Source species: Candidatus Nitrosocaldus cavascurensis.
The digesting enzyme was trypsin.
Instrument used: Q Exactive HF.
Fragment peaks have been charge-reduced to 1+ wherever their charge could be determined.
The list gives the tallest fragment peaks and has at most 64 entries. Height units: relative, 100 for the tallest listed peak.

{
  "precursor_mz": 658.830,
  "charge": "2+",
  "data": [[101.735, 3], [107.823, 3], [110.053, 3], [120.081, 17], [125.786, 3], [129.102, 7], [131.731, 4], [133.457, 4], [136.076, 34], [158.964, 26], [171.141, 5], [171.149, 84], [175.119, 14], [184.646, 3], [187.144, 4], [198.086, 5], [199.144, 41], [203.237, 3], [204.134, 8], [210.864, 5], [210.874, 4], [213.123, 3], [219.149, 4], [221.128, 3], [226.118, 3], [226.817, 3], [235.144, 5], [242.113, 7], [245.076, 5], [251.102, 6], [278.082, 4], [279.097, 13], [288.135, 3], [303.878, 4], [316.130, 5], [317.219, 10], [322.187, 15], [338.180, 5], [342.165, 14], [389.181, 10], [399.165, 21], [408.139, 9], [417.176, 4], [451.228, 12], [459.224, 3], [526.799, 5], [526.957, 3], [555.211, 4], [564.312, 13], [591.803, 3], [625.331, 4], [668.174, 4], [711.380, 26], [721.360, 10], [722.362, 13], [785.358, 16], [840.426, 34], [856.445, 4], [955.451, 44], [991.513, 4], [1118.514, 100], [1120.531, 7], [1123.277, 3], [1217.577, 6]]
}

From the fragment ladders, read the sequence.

A neutral mass of 1315.645 Da follows from the precursor at m/z 658.830 with charge 2+.

Start at 19.018 (water plus a proton) and follow the y series from the C-terminus:
y1 175.119: +156.101 = R
y2 322.187: +147.068 = F
y3 451.228: +129.041 = E
y4 564.312: +113.084 = L/I
y5 711.380: +147.068 = F
y6 840.426: +129.046 = E
y7 955.451: +115.025 = D
y8 1118.514: +163.063 = Y
y9 1217.577: +99.063 = V
How far from the last y ion to MH+? 99.08 = V

The sequence assigned to this spectrum is VVYDEFIEFR, and its computed mass is 1315.645 Da. The steps do not tell L from I, so the letters chosen there are not shown by the ladders.

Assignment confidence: 99%
Fragment matches: {"immonium F": 120.08, "immonium Y": 136.08, "a2": 171.15, "y1": 175.12, "b2": 199.14, "int(DE)": 245.08, "int(YD-CO)": 251.10, "int(YD)": 279.10, "y2": 322.19, "int(YDE)": 408.14, "y3": 451.23, "b4-H2O": 459.22, "int(YDEF)": 555.21, "y4": 564.31, "y5": 711.38, "y6": 840.43, "y7": 955.45, "y8": 1118.51, "y9": 1217.58}